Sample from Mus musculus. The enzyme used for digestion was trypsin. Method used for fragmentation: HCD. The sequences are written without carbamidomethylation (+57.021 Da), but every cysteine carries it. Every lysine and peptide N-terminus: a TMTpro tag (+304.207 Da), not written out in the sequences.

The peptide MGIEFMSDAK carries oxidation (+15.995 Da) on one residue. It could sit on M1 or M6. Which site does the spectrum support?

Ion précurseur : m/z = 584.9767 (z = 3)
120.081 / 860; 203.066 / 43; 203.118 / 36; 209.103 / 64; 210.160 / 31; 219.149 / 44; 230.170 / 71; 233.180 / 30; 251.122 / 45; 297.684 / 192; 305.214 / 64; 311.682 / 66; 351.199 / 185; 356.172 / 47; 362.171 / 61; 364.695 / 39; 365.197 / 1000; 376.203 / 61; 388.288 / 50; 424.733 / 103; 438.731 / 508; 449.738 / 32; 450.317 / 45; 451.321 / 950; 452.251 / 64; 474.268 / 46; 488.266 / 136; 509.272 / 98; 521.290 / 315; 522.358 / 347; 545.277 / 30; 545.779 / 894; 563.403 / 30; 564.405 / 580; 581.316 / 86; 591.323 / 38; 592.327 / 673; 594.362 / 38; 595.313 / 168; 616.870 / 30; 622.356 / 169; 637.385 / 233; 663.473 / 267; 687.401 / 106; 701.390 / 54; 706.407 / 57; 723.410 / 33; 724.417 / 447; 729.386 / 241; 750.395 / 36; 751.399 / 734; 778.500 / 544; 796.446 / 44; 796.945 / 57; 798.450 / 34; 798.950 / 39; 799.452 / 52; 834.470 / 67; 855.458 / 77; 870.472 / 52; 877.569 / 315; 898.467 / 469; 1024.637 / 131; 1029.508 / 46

The modification resides on M1; written in full, M[+15.9949]GIEFMSDAK. Supporting ion data: b3 at 622.356, b4 at 751.399 and b5 at 898.467. Fit: M1, not M6.

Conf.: firm
Assigned peaks: 451.321 is y1; 120.081 is imm(F); 751.399 is b4; 898.467 is b5; 724.417 is y4; 522.358 is y2; 637.385 is y3; 622.356 is b3; 687.401 is b4-64; 509.272 is b2; 855.458 is y5; 834.470 is b5-64; 305.214 is cleaved tag; 452.251 is b1; 706.407 is y4-18; 870.472 is a5; 1029.508 is b6; 594.362 is a3
Looks chimeric with: TDAHFVDVIK (3+), giving 521.290 is b2; 564.405 is y2; 592.327 is b3; 663.473 is y3; 729.386 is b4; 778.500 is y4; 877.569 is y5; 1024.637 is y6